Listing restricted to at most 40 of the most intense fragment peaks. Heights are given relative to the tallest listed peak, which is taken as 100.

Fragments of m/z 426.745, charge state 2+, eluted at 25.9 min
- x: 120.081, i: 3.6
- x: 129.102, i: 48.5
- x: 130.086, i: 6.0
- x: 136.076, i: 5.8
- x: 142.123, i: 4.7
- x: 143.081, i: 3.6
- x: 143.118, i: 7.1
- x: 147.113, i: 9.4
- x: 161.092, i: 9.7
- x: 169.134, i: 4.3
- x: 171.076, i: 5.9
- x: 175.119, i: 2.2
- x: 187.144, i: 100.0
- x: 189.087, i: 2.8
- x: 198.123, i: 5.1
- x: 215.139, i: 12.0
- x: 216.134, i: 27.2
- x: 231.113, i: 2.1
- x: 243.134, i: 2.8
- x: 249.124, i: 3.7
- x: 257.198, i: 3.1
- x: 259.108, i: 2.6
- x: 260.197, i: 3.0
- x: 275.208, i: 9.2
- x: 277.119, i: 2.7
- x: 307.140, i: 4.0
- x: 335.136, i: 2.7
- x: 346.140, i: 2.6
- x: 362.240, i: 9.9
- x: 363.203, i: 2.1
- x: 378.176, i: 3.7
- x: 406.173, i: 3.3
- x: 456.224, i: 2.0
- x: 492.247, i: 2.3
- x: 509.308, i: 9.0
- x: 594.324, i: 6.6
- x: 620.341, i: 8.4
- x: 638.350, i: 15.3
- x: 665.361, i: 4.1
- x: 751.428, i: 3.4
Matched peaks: 147.11: y1, 275.21: y2, 362.24: y3, 509.31: y4, 638.35: y5, 751.43: y6, 215.14: b2, 129.10: y1-H2O, 130.09: y1-NH3, 257.20: y2-H2O, 620.34: y5-H2O, 187.14: a2, 198.12: int SK-H2O, 216.13: int SK, 243.13: int LE, 249.12: int EF-CO, 259.11: int EF-H2O, 277.12: int EF, 363.20: int FSK, 492.25: int EFSK, 120.08: imm F
Interpretation: TLEFSKK
Probability correct: 99%
Theoretical neutral mass: 851.4753 Da
Intensity explained: 78%
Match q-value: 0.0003
Source protein: 8-amino-7-oxononanoate synthase (TDE_2194, Q73KM3)
Position in protein: 336-342
Protein's organism: Treponema denticola
Order not shown by the fragments: none

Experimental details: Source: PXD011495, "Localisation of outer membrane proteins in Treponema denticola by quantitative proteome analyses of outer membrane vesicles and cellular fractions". The sample was obtained from Treponema denticola ATCC 35405. Sample details: strain: ATCC 35405. Cleavage enzyme: trypsin. Instrument: Q Exactive.